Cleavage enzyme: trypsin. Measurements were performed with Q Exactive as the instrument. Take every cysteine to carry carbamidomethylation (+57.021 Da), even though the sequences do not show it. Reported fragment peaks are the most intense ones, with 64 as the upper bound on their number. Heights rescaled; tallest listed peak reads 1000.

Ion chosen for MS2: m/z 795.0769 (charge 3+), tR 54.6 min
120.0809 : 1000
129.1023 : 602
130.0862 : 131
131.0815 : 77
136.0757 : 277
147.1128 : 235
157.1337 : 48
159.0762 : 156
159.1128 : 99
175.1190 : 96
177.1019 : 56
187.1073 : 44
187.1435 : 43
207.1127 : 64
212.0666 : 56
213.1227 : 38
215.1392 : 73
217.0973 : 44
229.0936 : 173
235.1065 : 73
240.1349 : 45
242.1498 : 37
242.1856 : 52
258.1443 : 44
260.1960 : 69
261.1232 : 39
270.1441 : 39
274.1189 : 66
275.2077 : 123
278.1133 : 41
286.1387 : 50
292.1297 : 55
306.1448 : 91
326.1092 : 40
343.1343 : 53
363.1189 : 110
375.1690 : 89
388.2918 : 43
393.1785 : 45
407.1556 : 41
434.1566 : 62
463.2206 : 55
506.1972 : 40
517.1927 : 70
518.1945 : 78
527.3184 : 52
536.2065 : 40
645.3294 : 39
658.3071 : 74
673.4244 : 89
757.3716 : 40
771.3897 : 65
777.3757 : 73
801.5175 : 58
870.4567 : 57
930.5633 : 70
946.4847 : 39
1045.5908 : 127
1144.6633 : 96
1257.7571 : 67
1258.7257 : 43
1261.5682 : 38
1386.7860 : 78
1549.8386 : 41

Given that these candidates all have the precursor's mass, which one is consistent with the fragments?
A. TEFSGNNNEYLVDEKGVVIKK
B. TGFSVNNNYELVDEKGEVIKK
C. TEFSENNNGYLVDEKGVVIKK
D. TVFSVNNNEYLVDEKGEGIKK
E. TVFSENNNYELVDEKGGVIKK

Option B, TGFSVNNNYELVDEKGEVIKK. Count of matched b and y ions: 3 for A, 14 for B, 3 for C, 3 for D and 3 for E.

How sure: secure
Fragment assignments: 147.11 -> y1, 275.21 -> y2, 388.29 -> y3, 673.42 -> y6, 801.52 -> y7, 930.56 -> y8, 1045.59 -> y9, 1144.66 -> y10, 1386.79 -> y12, 1549.84 -> y13, 946.48 -> y16^2, 159.08 -> b2, 306.14 -> b3, 393.18 -> b4, 129.10 -> y1-H2O, 130.09 -> y1-NH3, 375.17 -> b4-H2O, 131.08 -> a2, 159.11 -> internal SV-CO, 187.11 -> internal SV, 207.11 -> internal FS-CO, 217.10 -> internal FS-H2O, 229.09 -> internal NN, 235.11 -> internal FS, 240.13 -> internal EK-H2O, 242.19 -> internal IK, 258.14 -> internal EK, 274.12 -> internal GFS-H2O, 278.11 -> internal NY, 286.14 -> internal GEV, 292.13 -> internal GFS, 343.13 -> internal NNN, 407.16 -> internal NYE, 506.20 -> internal NNNY, 120.08 -> immonium F, 136.08 -> immonium Y